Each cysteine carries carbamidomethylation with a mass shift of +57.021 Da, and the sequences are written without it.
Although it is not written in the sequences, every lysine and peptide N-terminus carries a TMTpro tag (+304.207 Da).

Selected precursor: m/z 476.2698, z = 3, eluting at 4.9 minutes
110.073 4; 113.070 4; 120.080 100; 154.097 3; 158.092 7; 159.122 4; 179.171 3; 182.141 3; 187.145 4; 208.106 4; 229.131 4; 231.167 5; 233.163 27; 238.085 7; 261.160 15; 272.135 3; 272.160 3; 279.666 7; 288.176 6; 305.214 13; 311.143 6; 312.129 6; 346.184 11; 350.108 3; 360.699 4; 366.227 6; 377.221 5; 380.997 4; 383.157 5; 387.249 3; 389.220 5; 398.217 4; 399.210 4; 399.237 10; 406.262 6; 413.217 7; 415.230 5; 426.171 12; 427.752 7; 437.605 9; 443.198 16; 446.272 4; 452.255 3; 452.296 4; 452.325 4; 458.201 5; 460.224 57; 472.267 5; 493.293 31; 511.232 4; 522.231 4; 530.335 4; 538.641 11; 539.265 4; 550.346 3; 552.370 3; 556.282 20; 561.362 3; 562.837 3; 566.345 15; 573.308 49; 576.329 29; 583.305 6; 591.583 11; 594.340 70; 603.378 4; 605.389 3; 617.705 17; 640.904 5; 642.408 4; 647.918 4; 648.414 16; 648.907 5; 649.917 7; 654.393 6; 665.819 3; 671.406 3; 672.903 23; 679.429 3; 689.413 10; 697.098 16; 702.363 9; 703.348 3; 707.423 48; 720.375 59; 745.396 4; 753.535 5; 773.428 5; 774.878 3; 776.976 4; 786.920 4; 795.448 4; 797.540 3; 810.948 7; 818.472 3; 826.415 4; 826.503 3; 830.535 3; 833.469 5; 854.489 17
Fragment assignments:
| m/z | ion |
|---|---|
| 346.18 | y(3) +GNR |
| 460.22 | y(4) +N |
| 573.31 | y(5) +L |
| 720.38 | y(6) +F |
| 833.47 | y(7) +I |
| 406.26 | b(1) +T |
| 493.29 | b(2) +S |
| 594.34 | b(3) +T |
| 707.42 | b(4) +I |
| 854.49 | b(5) +F |
| 158.09 | y(1)-NH3 |
| 272.14 | y(2)-NH3 |
| 443.20 | y(4)-NH3 |
| 556.28 | y(5)-NH3 |
| 703.35 | y(6)-NH3 |
| 576.33 | b(3)-H2O |
| 689.41 | b(4)-H2O |
| 566.35 | a(3) |
| 679.43 | a(4) |
| 233.16 | internal IF-CO |
| 261.16 | internal IF |
| 120.08 | immonium F |
| 305.21 | tag ion |
Suggested sequence: TSTIFLNGNR
Reliability: 0.99
Could also be: n/a
Monoisotopic mass: 1425.7901 Da
Backbone bonds with an ion: 7 of 9
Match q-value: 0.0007
Taxon: Homo sapiens
Observed mass: 1425.788 Da
Order not fixed by the main ion series: G8-R10

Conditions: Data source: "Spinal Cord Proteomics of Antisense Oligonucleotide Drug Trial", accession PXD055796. This one is from Homo sapiens. Sample conditions: run type: fraction series; material: spinal cord tissue; extract: high-pH reversed-phase peptide fraction; fraction: 05. The proteins had been digested by trypsin. Acquisition: HCD on Orbitrap Astral.